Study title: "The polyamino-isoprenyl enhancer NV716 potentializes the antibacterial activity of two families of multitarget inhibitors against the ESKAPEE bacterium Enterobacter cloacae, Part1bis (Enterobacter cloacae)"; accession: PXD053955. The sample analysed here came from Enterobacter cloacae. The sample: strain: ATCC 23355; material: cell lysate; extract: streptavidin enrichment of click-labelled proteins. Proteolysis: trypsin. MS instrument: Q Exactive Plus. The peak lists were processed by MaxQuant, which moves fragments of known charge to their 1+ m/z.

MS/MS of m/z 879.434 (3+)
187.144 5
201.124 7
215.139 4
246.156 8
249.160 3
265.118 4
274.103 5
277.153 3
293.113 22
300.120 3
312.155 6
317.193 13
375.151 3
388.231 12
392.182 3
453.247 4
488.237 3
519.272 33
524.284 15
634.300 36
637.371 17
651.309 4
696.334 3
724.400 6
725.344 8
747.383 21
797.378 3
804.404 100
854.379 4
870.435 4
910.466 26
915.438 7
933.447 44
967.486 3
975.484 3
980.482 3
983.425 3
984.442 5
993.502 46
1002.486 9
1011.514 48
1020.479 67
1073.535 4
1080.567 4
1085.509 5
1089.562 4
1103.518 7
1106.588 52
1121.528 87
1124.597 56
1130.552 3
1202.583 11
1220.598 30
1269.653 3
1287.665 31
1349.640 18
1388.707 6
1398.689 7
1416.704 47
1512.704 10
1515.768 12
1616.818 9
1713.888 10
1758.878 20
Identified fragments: {"187.144": "a(2)", "201.124": "int IS", "215.139": "b(2)", "246.156": "y(2)", "249.160": "int LY-CO", "265.118": "int YE-CO", "274.103": "int SGE", "277.153": "int LY", "293.113": "int YE", "317.193": "y(3)", "375.151": "int SGET", "388.231": "y(4)", "392.182": "int YEV", "453.247": "b(4)", "519.272": "y(5)", "524.284": "b(5)", "634.300": "y(6)", "637.371": "b(6)", "724.400": "b(7)", "747.383": "y(7)", "804.404": "y(8)", "910.466": "b(9)", "915.438": "y(9)-H2O", "933.447": "y(9)", "993.502": "b(10)-H2O", "1011.514": "b(10)", "1020.479": "y(10)", "1103.518": "y(11)-H2O", "1106.588": "b(11)-H2O", "1121.528": "y(11)", "1124.597": "b(11)", "1202.583": "y(12)-H2O", "1220.598": "y(12)", "1269.653": "b(12)-H2O", "1287.665": "b(12)", "1349.640": "y(13)", "1388.707": "a(13)", "1398.689": "b(13)-H2O", "1416.704": "b(13)", "1512.704": "y(14)", "1515.768": "b(14)", "1616.818": "b(15)"}
Possible sequences:
1. TITHAISGETLYEVTSEGLDMAAAR - confident
Modifications: none
Formula: C112H182N30O41S
Calculated monoisotopic mass: 2635.2799 Da
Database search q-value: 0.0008
From protein: Phenylacetic acid degradation bifunctional protein PaaZ (paaZ, A0A7H8UH34)
Position in protein: 21-45
Observed mass: 2635.280 Da